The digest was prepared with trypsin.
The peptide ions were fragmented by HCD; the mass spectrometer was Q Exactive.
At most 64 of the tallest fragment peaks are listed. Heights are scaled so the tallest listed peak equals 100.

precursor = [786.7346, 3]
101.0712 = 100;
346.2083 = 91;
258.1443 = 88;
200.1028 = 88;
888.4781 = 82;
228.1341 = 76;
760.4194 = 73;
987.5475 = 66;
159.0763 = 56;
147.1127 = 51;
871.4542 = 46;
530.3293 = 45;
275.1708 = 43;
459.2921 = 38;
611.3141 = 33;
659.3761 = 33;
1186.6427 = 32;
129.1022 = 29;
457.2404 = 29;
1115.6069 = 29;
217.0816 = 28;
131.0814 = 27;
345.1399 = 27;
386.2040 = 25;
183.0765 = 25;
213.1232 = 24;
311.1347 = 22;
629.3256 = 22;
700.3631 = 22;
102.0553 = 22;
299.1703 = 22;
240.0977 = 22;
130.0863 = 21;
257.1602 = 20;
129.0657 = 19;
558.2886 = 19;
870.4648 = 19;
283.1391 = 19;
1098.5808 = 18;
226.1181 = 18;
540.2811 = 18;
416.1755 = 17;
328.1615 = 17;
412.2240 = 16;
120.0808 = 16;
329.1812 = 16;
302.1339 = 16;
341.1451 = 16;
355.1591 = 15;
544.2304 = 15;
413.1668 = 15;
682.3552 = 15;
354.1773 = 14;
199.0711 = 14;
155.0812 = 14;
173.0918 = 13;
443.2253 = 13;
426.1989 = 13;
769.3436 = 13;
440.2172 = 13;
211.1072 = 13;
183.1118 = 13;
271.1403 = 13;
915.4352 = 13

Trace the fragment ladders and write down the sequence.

A precursor at m/z 786.7346 with charge 3+ means a neutral mass of 2357.182 Da.

y series, C-terminal end first, starting from the mass of water plus a proton (19.018):
y1 147.1127: +128.0949 = K
y2 275.1708: +128.0581 = Q
y3 346.2083: +71.0375 = A
y4 459.2921: +113.0838 = L/I
y5 530.3293: +71.0372 = A
y6 659.3761: +129.0468 = E
y7 760.4194: +101.0433 = T
y8 888.4781: +128.0587 = Q
y9 987.5475: +99.0694 = V
y10 1115.6069: +128.0594 = Q
y11 1186.6427: +71.0358 = A
MH+ exceeds the last y ion by 1171.55, corresponding to a stretch of undetermined residues

b ladder, read from the N-terminal end, beginning with a proton (1.007):
b2 159.0763: +158.0690 = a gap consistent with A + S, or G + T
b3 258.1443: +99.0680 = V
b4 386.2040: +128.0597 = Q
b5 457.2404: +71.0364 = A
b6 558.2886: +101.0482 = T
b7 629.3256: +71.0370 = A
b8 700.3631: +71.0375 = A

b 700.3631 plus y 1186.6427 differs from the neutral mass plus two protons by 472.19 = a stretch of undetermined residues

What the steps support is <158.0690>VQATAA<472.19>AQVQTEALAQK; they leave the rest open. L is written for L/I.

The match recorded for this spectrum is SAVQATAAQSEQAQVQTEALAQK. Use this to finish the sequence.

158.0690 Da is SA, whose residues add up to 158.069.
472.19 Da is QSEQ, whose residues add up to 472.192.
Peptide mass: 2357.182 Da (calculated).

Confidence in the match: 0.99
Fragment assignments:
m/z 101.0712: imm(Q)
m/z 346.2083: y(3)
m/z 258.1443: b(3)
m/z 200.1028: int(QA)
m/z 888.4781: y(8)
m/z 228.1341: int(VQ)
m/z 760.4194: y(7)
m/z 987.5475: y(9)
m/z 159.0763: b(2)
m/z 147.1127: y(1)
m/z 871.4542: y(8)-NH3
m/z 530.3293: y(5)
m/z 275.1708: y(2)
m/z 459.2921: y(4)
m/z 611.3141: b(7)-H2O
m/z 659.3761: y(6)
m/z 1186.6427: y(11)
m/z 129.1022: y(1)-H2O
m/z 457.2404: b(5)
m/z 1115.6069: y(10)
m/z 217.0816: int(SE)
m/z 131.0814: a(2)
m/z 345.1399: int(QSE)
m/z 386.2040: b(4)
m/z 629.3256: b(7)
m/z 700.3631: b(8)
m/z 102.0553: imm(E)
m/z 299.1703: int(AVQ)
m/z 130.0863: y(1)-NH3
m/z 257.1602: y(2)-H2O
m/z 558.2886: b(6)
m/z 870.4648: y(8)-H2O
m/z 1098.5808: y(10)-NH3
m/z 540.2811: b(6)-H2O
m/z 416.1755: int(AQSE)
m/z 328.1615: int(QAQ)
m/z 329.1812: y(3)-NH3
m/z 302.1339: int(TEA)
m/z 682.3552: b(8)-H2O
m/z 199.0711: int(SE-H2O)
m/z 155.0812: int(AT-H2O)
m/z 173.0918: int(AT)
m/z 440.2172: b(5)-NH3
m/z 271.1403: int(AAQ)